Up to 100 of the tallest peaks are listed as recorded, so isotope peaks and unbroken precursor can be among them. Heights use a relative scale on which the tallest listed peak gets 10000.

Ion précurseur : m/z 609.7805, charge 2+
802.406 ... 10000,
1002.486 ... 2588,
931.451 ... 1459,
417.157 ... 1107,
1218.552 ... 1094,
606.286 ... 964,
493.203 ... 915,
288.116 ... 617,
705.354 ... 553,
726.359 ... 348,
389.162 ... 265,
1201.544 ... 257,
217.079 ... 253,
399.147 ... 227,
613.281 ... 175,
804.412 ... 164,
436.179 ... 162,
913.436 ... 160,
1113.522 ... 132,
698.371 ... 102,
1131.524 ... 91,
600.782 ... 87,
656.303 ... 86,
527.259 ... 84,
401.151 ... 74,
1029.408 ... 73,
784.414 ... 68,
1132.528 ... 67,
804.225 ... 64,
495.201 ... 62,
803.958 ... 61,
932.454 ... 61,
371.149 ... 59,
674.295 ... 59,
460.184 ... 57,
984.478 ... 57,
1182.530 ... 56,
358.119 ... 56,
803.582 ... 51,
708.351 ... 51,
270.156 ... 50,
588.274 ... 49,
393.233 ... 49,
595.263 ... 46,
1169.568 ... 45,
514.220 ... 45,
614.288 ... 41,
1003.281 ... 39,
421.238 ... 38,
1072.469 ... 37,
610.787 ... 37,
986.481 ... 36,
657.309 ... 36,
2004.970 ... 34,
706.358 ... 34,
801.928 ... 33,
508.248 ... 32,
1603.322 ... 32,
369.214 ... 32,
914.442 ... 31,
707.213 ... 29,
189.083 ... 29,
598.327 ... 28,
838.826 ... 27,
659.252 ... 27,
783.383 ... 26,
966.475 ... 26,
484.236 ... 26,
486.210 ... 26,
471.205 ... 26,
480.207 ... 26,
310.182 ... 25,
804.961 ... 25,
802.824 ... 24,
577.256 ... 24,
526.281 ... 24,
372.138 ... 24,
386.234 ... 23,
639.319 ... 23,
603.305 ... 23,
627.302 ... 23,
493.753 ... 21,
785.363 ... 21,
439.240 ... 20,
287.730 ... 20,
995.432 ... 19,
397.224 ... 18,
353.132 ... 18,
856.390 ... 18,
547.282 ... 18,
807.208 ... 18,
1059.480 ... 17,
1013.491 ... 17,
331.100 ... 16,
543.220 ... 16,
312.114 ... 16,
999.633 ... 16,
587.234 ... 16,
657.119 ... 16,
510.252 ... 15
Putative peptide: SEAEPVIGC[Carbamidomethyl]EK
ID confidence: high, 99%
Lower-ranked matches: none found
Precursor mass error: -11.0 ppm
Explained intensity: 90%
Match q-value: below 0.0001
Protein match: Uncharacterized protein (PDIGIT_LOCUS2445, A0A9W4U3W4)
Protein positions: 314-324
Residues the ladder does not order: C9-K11
Explained peaks:
189.083 → a2
217.079 → b2
288.116 → b3
389.162 → a4
399.147 → b4-18
417.157 → b4
436.179 → y3
460.184 → int IGC[Carbamidomethyl]E
493.203 → y4
527.259 → int PVIGC[Carbamidomethyl]
588.274 → y5-18
595.263 → b6-18
600.782 → prec-18^2
606.286 → y5
613.281 → b6
614.288 → b6+i
656.303 → int PVIGC[Carbamidomethyl]E
657.309 → int PVIGC[Carbamidomethyl]E+i
705.354 → y6
706.358 → y6+i
708.351 → b7-18
726.359 → b7
783.383 → b8
802.406 → y7
913.436 → y8-18
914.442 → y8-18+i
931.451 → y8
932.454 → y8+i
984.478 → y9-18
1002.486 → y9
1113.522 → y10-18
1131.524 → y10
1132.528 → y10+i
1218.552 → prec

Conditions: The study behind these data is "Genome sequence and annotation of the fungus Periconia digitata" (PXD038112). The sample was taken from Periconia digitata. Digested with trypsin. Instrument: timsTOF Pro.